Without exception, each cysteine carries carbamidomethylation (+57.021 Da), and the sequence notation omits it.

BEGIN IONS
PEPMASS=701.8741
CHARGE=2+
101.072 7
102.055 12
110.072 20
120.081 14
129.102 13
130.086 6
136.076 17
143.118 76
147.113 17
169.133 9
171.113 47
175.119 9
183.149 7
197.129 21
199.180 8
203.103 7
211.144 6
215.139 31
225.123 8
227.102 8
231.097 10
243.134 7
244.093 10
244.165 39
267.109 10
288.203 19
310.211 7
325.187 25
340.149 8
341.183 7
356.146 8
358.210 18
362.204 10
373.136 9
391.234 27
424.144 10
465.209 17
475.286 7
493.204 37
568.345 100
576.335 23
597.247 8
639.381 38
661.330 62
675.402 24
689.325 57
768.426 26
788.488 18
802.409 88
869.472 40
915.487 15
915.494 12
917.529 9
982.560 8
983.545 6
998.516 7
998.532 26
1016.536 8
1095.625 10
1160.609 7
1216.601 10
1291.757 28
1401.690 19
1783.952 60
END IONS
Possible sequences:
1. ELDQEIVTLNTK	highly likely
Mods: none
Monoisotopic mass: 1401.7351 Da
Precursor mass error: -1.1 ppm
Explained intensity: 16%
Cleavages seen: 8 of 11
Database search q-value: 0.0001
Neutral mass: 1401.734 Da
Order not fixed by the main ion series: E1-L2, D3-Q4, N10-T11
Peaks accounted for:
y1+ +K 147.11
y3+ +NT 362.20
y4+ +L 475.29
y5+ +T 576.34
y6+ +V 675.40
y7+ +I 788.49
y8+ +E 917.53
y10+ +DQ 1160.61
b2+ +EL 243.13
y1-H2O+ 129.10
y1-NH3+ 130.09
b2-H2O+ 225.12
b3-H2O+ 340.15
b5-H2O+ 597.25
a1+ 102.06
a2+ 215.14
imm Q 101.07

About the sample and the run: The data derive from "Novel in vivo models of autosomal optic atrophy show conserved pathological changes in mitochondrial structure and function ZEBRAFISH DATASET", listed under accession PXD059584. The sample is from Danio rerio. 25 larval heads lysed in LYSE buffer with beads and sonication; iST kit (PreOmics) digestion; C18 nano-LC (Ultimate 3000 RSLCnano) on Q Exactive, HCD; MaxQuant label-free quantification. Sample details: material: larval heads. Cleaved with trypsin. The mass spectrometer used for acquisition was Q Exactive. The software merged each recognised isotope cluster into one peak at charge 1.